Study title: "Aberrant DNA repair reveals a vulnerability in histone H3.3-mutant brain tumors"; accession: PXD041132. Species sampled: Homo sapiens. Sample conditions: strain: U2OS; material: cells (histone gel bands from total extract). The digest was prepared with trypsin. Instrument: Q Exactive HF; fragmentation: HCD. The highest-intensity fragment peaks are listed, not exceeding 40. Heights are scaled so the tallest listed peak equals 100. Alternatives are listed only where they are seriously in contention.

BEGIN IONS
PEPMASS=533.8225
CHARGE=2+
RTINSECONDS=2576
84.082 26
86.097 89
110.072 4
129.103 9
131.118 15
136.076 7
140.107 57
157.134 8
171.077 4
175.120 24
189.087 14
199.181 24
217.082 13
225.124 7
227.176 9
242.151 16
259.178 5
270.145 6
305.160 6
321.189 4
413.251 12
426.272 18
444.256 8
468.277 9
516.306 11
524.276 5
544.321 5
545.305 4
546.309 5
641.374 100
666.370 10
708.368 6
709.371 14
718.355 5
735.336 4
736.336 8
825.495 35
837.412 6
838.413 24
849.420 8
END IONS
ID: LQK(+56.03)PNAAIR - 0.90
Calculated mass: 1065.6295 Da | Intensity explained: 48%
Matched peaks: [(86.10, "imm. L/I"), (175.12, "y1"), (225.12, "b2-17"), (242.15, "b2"), (321.19, "y6^2+"), (413.25, "y7^2+"), (426.27, "b3"), (544.32, "y5"), (641.37, "y6"), (825.50, "y7")]